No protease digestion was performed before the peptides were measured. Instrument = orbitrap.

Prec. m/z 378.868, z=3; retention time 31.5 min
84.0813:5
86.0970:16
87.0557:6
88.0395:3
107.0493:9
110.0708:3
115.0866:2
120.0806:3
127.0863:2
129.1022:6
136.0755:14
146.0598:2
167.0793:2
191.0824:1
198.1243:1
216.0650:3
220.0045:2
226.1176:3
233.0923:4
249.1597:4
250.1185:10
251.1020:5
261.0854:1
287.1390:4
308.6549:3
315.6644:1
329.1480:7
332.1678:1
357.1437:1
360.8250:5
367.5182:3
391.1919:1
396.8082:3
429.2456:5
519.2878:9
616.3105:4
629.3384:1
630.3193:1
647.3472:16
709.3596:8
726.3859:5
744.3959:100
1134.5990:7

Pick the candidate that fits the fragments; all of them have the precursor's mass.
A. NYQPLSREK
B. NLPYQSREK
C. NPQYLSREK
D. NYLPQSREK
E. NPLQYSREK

Best fit: D

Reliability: 0.99
Assigned peaks: y(6)+ at 744.3959; y(5)+ at 647.3472; Imm-L/I at 86.0970; Imm-Y at 136.0755; a(2)+ at 250.1185; y(4)+ at 519.2878; y(1)-H2O+ at 129.1022; a(1)+ at 87.0557; Imm-K-NH3 at 84.0813; y(7)++ at 429.2456; y(6)-H2O+ at 726.3859; b(5)+ at 616.3105; PQ internal at 226.1176; b(2)-NH3+ at 261.0854; y(5)-H2O+ at 629.3384; b(3)+ at 391.1919; y(5)-NH3+ at 630.3193; PQ-CO internal at 198.1243; y(5)-NH3++ at 315.6644